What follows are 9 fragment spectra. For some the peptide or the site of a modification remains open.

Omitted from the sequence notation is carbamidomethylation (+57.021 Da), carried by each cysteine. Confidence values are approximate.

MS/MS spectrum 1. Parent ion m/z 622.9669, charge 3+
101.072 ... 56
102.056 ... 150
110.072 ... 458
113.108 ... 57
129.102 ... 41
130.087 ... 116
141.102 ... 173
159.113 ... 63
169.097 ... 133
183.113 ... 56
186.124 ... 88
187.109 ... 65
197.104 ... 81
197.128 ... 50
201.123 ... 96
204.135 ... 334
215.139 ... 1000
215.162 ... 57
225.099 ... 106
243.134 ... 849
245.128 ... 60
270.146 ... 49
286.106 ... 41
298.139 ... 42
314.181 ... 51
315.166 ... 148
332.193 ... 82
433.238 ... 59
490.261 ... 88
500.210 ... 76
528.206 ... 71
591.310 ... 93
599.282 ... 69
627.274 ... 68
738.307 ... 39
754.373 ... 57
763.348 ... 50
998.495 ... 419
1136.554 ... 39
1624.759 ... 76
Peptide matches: no confident match

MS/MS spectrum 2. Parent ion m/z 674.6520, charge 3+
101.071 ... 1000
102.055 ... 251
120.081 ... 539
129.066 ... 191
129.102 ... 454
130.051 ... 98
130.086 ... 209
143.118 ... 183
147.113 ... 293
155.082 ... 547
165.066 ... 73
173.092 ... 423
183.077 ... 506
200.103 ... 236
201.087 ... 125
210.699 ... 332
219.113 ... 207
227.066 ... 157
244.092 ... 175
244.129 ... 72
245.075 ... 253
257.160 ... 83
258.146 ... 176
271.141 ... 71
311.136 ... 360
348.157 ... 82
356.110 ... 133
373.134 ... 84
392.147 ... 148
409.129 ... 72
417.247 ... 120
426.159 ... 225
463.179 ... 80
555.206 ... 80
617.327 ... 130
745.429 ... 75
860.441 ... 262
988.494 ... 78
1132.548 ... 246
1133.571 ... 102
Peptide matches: unassigned

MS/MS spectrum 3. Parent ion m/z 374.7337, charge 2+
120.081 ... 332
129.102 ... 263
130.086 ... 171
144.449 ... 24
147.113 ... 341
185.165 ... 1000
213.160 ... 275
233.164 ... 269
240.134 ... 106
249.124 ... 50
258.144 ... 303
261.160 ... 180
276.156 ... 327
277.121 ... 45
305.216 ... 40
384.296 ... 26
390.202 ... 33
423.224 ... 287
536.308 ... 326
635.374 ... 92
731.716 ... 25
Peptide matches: unknown

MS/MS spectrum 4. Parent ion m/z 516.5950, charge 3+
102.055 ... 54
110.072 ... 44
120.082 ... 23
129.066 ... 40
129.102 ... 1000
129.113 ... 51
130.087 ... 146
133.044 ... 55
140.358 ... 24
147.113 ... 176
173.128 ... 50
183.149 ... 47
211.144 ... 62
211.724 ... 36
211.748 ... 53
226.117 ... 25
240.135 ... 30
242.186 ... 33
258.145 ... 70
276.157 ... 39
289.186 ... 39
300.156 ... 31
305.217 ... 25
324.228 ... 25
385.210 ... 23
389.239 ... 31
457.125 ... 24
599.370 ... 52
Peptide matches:
- KALRM[+15.9949]FAYEAGM[+15.9949]K | 0.50
Peak annotations:
102.055 ... 54 (immonium E)
110.072 ... 44 (?)
120.082 ... 23 (immonium F)
129.066 ... 40 (?)
129.102 ... 1000 (y1-18)
129.113 ... 51 (immonium R)
130.087 ... 146 (y1-17)
133.044 ... 55 (?)
140.358 ... 24 (?)
147.113 ... 176 (y1)
173.128 ... 50 (?)
183.149 ... 47 (?)
211.144 ... 62 (?)
211.724 ... 36 (?)
211.748 ... 53 (?)
226.117 ... 25 (?)
240.135 ... 30 (?)
242.186 ... 33 (?)
258.145 ... 70 (?)
276.157 ... 39 (?)
289.186 ... 39 (?)
300.156 ... 31 (?)
305.217 ... 25 (?)
324.228 ... 25 (?)
385.210 ... 23 (?)
389.239 ... 31 (?)
457.125 ... 24 (?)
599.370 ... 52 (?)

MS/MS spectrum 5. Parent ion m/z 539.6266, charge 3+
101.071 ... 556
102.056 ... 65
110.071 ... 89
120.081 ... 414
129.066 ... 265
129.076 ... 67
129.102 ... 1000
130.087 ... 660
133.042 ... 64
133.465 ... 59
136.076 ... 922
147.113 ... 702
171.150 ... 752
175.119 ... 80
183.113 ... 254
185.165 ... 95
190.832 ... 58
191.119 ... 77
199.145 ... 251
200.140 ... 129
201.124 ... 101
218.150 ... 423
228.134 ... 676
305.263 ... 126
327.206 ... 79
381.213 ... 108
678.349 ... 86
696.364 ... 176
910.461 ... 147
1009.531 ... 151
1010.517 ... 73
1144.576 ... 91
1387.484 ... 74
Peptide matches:
- GAVVVDIREPAEYAK | 0.98
Elemental formula: C72H117N19O23
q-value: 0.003
Taxon: Cupriavidus necator
Order not shown by the fragments: G1-A2, V5-E9, P10-E12
Peak annotations:
101.071 ... 556 (a2)
102.056 ... 65 (immonium E)
110.071 ... 89 (?)
120.081 ... 414 (?)
129.066 ... 265 (b2)
129.076 ... 67 (?)
129.102 ... 1000 (y1-18)
130.087 ... 660 (y1-17)
133.042 ... 64 (?)
133.465 ... 59 (?)
136.076 ... 922 (immonium Y)
147.113 ... 702 (y1)
171.150 ... 752 (internal-VV-28)
175.119 ... 80 (?)
183.113 ... 254 (?)
185.165 ... 95 (?)
190.832 ... 58 (?)
191.119 ... 77 (?)
199.145 ... 251 (internal-VV)
200.140 ... 129 (a3)
201.124 ... 101 (y2-17)
218.150 ... 423 (y2)
228.134 ... 676 (b3)
305.263 ... 126 (?)
327.206 ... 79 (b4)
381.213 ... 108 (y3)
678.349 ... 86 (y6)
696.364 ... 176 (?)
910.461 ... 147 (?)
1009.531 ... 151 (?)
1010.517 ... 73 (?)
1144.576 ... 91 (?)
1387.484 ... 74 (?)

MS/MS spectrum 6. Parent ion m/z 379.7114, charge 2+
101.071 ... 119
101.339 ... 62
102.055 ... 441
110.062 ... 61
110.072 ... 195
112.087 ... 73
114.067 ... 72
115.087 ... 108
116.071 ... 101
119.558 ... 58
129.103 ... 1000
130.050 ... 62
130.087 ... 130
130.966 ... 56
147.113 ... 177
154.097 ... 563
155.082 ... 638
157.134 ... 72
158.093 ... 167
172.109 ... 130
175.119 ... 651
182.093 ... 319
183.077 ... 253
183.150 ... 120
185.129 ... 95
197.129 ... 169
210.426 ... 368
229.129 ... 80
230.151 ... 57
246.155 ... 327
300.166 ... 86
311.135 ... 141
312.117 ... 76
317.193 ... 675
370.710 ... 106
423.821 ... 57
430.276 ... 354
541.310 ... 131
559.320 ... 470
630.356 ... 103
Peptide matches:
- QAELAAR | 0.98
Elemental formula: C31H55N11O11
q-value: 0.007
Order not shown by the fragments: none
Peak annotations:
101.071 ... 119 (a1)
101.339 ... 62 (?)
102.055 ... 441 (immonium E)
110.062 ... 61 (?)
110.072 ... 195 (?)
112.087 ... 73 (immonium R-17)
114.067 ... 72 (?)
115.087 ... 108 (?)
116.071 ... 101 (?)
119.558 ... 58 (?)
129.103 ... 1000 (?)
130.050 ... 62 (?)
130.087 ... 130 (?)
130.966 ... 56 (?)
147.113 ... 177 (?)
154.097 ... 563 (?)
155.082 ... 638 (?)
157.134 ... 72 (internal-LA-28)
158.093 ... 167 (y1-17)
172.109 ... 130 (a2)
175.119 ... 651 (y1)
182.093 ... 319 (b2-18)
183.077 ... 253 (b2-17)
183.150 ... 120 (?)
185.129 ... 95 (internal-LA)
197.129 ... 169 (?)
210.426 ... 368 (?)
229.129 ... 80 (y2-17)
230.151 ... 57 (?)
246.155 ... 327 (y2)
300.166 ... 86 (y3-17)
311.135 ... 141 (b3-18)
312.117 ... 76 (b3-17)
317.193 ... 675 (y3)
370.710 ... 106 (p-18^2+)
423.821 ... 57 (?)
430.276 ... 354 (y4)
541.310 ... 131 (y5-18)
559.320 ... 470 (y5)
630.356 ... 103 (y6)

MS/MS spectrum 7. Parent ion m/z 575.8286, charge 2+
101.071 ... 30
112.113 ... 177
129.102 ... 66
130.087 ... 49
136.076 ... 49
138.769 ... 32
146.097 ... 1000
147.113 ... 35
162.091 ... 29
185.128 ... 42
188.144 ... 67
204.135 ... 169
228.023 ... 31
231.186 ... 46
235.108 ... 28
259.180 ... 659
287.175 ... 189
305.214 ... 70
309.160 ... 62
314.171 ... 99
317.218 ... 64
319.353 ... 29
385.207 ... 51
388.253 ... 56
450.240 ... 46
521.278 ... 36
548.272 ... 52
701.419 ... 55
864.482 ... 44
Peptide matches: no confident match

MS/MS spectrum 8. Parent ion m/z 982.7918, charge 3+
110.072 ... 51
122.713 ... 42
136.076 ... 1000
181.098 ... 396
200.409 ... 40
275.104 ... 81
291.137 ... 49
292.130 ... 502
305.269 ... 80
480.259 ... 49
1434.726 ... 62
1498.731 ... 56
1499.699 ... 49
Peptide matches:
- YQVADYDELVDHPVEM[+15.9949]GTFQLASFR | 0.60
Peak annotations:
110.072 ... 51 (immonium H)
122.713 ... 42 (?)
136.076 ... 1000 (immonium Y)
181.098 ... 396 (?)
200.409 ... 40 (?)
275.104 ... 81 (b2-17)
291.137 ... 49 (?)
292.130 ... 502 (b2)
305.269 ... 80 (?)
480.259 ... 49 (y4)
1434.726 ... 62 (?)
1498.731 ... 56 (y13)
1499.699 ... 49 (?)

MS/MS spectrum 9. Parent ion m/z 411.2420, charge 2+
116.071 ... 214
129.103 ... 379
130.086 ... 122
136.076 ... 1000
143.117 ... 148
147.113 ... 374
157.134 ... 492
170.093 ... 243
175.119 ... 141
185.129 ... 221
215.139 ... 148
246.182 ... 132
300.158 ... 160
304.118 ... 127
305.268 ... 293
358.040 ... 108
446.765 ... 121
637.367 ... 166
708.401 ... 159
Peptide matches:
- LALDYVK | 0.65
Peak annotations:
116.071 ... 214 (?)
129.103 ... 379 (y1-18)
130.086 ... 122 (y1-17)
136.076 ... 1000 (immonium Y)
143.117 ... 148 (?)
147.113 ... 374 (y1)
157.134 ... 492 (a2)
170.093 ... 243 (?)
175.119 ... 141 (?)
185.129 ... 221 (b2)
215.139 ... 148 (?)
246.182 ... 132 (y2)
300.158 ... 160 (internal-ALD)
304.118 ... 127 (?)
305.268 ... 293 (?)
358.040 ... 108 (?)
446.765 ... 121 (?)
637.367 ... 166 (y5)
708.401 ... 159 (y6)

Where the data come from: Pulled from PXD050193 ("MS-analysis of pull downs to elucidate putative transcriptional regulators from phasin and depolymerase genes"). Sample species: Cupriavidus necator H16. Promoter pull-down assays with crude protein extracts of a Ralstonia eutropha (Cupriavidus necator) H16-derived PHA copolymer-producing strain were used to find putative transcriptional regulators of the phasin gene phaP1 and the depolymerase genes phaZ3 and phaZ5. Extracts came from the growth phase (24 h, basal PHA) and the PHA-accumulation phase (72 h) on canola oil. Biotinylated promoter DNA on streptavidin magnetic beads pulled down proteins from French-press lysates. Eluates were separated by SDS-PAGE, then in-gel reduced, alkylated and trypsin-digested, and desalted on C18 StageTips. Analysis used a 50 cm C18 nanoLC column on a Q Exactive HF, DDA top10 HCD. Digestion enzyme: trypsin. Acquisition was done on Q Exactive HF. Charge deconvolution was applied to those fragments whose charge was readable.